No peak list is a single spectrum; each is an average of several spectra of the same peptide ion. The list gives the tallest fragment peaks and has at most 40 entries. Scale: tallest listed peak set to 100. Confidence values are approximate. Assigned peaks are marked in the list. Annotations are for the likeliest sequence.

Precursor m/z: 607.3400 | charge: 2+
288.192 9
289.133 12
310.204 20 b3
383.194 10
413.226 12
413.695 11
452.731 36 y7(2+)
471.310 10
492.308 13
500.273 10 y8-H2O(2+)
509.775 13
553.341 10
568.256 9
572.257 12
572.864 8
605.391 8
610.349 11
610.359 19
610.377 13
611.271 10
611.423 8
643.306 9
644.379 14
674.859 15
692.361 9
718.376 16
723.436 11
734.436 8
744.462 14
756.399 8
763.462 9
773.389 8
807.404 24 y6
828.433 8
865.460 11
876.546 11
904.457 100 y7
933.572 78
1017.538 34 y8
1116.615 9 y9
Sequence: PVLPAWFDLR
Posterior probability: 99%
Modified residues: none
Calculated mass: 1212.6655 Da
Share of listed intensity explained: 35%
Order not shown by the fragments: A5-R10

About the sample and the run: The sample under study is from Zea mays. Tandem mass spectra were obtained by CID.